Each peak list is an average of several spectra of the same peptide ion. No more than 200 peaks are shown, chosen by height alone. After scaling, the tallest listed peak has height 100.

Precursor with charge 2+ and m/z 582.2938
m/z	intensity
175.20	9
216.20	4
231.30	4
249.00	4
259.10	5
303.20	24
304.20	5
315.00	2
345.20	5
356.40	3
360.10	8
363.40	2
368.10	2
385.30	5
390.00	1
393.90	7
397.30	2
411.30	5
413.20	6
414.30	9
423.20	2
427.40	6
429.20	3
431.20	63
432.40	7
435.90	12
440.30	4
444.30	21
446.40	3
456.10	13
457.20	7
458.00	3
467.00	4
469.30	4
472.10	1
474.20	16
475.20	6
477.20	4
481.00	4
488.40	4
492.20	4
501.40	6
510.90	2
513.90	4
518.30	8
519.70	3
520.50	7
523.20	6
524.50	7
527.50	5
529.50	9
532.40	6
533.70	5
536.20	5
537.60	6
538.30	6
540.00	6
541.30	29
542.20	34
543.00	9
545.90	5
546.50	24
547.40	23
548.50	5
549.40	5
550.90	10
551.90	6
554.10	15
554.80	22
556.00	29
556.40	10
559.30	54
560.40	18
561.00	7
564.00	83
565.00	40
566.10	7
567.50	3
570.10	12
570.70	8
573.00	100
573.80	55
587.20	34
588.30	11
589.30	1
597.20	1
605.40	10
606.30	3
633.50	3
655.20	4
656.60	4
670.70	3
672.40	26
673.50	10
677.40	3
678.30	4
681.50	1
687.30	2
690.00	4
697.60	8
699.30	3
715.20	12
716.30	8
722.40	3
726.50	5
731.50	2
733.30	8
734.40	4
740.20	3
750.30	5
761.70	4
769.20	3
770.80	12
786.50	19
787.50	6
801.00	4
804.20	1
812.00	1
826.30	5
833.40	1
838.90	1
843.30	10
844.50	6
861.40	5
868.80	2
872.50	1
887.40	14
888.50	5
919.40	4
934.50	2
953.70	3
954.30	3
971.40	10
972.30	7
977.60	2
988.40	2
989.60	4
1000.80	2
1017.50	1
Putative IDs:
- EFTNLQQQR (almost certain, 99%)
Modifications: none
Theoretical neutral mass: 1162.5731 Da
Share of listed intensity explained: 40%
Bond coverage: 7 of 8
Taxon: Schizosaccharomyces pombe
Fragment assignments: y_1 = 175.20 | b_2-H2O = 259.10 | y_2 = 303.20 | b_3-H2O = 360.10 | y_3-H2O = 413.20 | y_3-NH3 = 414.30 | y_3 = 431.20 | y_3 M+1 = 432.40 | y_7++ = 444.30 | b_4-H2O = 474.20 | b_4 = 492.20 | y_4-H2O = 541.30 | y_4 = 559.30 | y_4 M+1 = 560.40 | parent-H2O++ = 573.00 | b_5-H2O = 587.20 | b_5 = 605.40 | b_5 M+1 = 606.30 | y_5 = 672.40 | y_5 M+1 = 673.50 | b_6 = 733.30 | b_6 M+1 = 734.40 | y_6 = 786.50 | y_6 M+1 = 787.50 | b_7 = 861.40 | y_7 = 887.40 | y_7 M+1 = 888.50 | b_8-H2O = 971.40 | b_8-H2O M+1 = 972.30

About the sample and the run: Biological source: Schizosaccharomyces pombe. Which fragmentation method? CID. Fragment masses are of low resolution, good to about 0.5 m/z.